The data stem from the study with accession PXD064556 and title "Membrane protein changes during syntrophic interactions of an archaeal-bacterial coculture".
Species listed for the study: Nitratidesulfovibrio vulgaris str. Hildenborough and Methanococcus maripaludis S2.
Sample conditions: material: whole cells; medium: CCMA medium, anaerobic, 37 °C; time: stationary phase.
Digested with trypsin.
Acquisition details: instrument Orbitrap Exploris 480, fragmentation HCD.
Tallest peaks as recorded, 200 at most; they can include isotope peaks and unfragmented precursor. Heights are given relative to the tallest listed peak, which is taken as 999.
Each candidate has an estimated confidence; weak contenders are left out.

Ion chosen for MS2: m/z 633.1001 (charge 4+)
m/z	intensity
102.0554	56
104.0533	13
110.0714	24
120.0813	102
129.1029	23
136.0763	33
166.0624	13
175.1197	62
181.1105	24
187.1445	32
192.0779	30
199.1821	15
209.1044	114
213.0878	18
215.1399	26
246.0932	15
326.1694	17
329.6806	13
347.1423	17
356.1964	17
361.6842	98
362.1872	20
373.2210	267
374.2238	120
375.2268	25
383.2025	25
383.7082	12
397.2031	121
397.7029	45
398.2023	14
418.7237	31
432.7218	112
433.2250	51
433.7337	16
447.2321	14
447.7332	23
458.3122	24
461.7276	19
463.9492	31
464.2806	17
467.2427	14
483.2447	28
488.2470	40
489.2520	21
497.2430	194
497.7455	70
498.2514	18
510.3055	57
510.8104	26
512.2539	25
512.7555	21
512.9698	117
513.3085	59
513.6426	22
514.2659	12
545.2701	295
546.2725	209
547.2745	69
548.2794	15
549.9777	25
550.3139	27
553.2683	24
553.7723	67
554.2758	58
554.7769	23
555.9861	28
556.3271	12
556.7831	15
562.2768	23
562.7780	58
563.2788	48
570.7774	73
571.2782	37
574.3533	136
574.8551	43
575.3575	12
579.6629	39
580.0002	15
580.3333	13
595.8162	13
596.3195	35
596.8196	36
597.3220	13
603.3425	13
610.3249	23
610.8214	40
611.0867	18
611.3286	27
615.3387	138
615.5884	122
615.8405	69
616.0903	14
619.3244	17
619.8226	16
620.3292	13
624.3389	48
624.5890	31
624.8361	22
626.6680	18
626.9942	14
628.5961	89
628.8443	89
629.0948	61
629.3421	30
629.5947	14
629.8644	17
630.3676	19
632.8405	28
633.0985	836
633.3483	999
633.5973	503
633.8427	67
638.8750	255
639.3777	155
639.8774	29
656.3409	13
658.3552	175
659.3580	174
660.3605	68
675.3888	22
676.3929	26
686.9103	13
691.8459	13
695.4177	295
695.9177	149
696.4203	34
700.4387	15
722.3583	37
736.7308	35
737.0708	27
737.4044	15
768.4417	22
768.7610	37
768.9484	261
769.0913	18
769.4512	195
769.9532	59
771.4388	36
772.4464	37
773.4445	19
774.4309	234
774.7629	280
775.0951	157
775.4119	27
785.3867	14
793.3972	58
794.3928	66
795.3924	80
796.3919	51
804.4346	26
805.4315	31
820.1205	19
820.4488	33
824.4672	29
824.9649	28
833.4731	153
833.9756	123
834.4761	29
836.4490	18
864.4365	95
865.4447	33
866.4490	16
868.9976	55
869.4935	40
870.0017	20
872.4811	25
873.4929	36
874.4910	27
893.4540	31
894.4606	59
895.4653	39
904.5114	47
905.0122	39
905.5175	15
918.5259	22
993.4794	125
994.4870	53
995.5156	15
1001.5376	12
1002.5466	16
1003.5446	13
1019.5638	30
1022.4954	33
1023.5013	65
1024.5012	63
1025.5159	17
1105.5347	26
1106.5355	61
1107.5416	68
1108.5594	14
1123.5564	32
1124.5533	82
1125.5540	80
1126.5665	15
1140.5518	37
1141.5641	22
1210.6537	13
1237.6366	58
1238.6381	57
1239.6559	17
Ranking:
- AHLREDAAEFLEKYRIEGILR (almost certain, 99%)
PTMs: none | Molecular formula: C113H181N33O33 | Calculated monoisotopic mass: 2528.3500 Da | Explained intensity: 66% | Protein match: Chaperone protein HtpG (htpG, Q728G0) | Taxon: Nitratidesulfovibrio vulgaris | Measured neutral mass: 2528.371 Da | Order taken from the database: R4-D6, Y14-R15, I16-E17, G18-L20
Fragment annotation: 633.3483 precursor^4 M+1, 633.0985 precursor^4, 633.5973 precursor^4 M+2, 695.4177 y11^2, 774.7629 y19^3 M+1, 768.9484 y12^2, 638.8750 y10^2, 774.4309 y19^3, 769.4512 y12^2 M+1, 497.2430 b9^2, 775.0951 y19^3 M+2, 639.3777 y10^2 M+1, 833.4731 y13^2, 695.9177 y11^2 M+1, 615.3387 y20^4, 574.3533 y9^2, 993.4794 b9, 833.9756 y13^2 M+1, 615.5884 y20^4 M+1, 397.2031 b7^2, 512.9698 y12^3, 209.1044 b2, 432.7218 b8^2, 120.0813 Imm-F, 361.6842 b6^2, 864.4365 b8, 628.5961 precursor-18^4, 628.8443 precursor-17^4, 570.7774 b10^2, 497.7455 b9^2 M+1, 615.8405 y20^4 M+2, 633.8427 precursor^4 M+3, 175.1197 y1, 629.0948 precursor-17^4 M+1, 513.3085 y12^3 M+1, 769.9532 y12^2 M+2, 793.3972 b7, 510.3055 y8^2, 102.0554 Imm-E, 868.9976 y14^2, 994.4870 b9 M+1, 433.2250 b8^2 M+1, 904.5114 y15^2, 397.7029 b7^2 M+1, 574.8551 y9^2 M+1, 869.4935 y14^2 M+1, 579.6629 y14^3, 905.0122 y15^2 M+1, 571.2782 b10^2 M+1, 1140.5518 b10, 722.3583 b6, 736.7308 y18^3, 696.4203 y11^2 M+2, 136.0763 Imm-Y, 865.4447 b8 M+1, 820.4488 y20^3 M+1, 463.9492 y11^3, 629.3421 precursor-17^4 M+2, 834.4761 y13^2 M+2, 824.4672 y13-18^2, 639.8774 y10^2 M+2, 555.9861 y13^3, 824.9649 y13-18^2 M+1, 737.0708 y18^3 M+1, 510.8104 y8^2 M+1, 181.1105 a2, 458.3122 y4, 110.0714 Imm-H, 1141.5641 b10 M+1, 513.6426 y12^3 M+2, 870.0017 y14^2 M+2, 362.1872 b6^2 M+1, 820.1205 y20^3, 630.3676 y10-17^2, 498.2514 b9^2 M+2, 629.8644 y10-18^2, 464.2806 y11^3 M+1, 866.4490 b8 M+2, 737.4044 y18^3 M+2, 700.4387 y6, 905.5175 y15^2 M+2, 580.0002 y14^3 M+1, 398.2023 b7^2 M+2, 616.0903 y20^4 M+3, 629.5947 precursor-17^4 M+3, 686.9103 y11-17^2, 691.8459 b12^2, 603.3425 y15^3, 580.3333 y14^3 M+2, 575.3575 y9^2 M+2, 514.2659 int LRED
Looks chimeric with: YFRPTEVETLLGDPTR/3 at m/z 632.00, with 373.2210 y3, 467.2427 b3, 488.2470 y4, 545.2701 y5, 658.3552 y6, 771.4388 y7, 893.4540 b7, 1001.5376 y9, 1022.4954 b8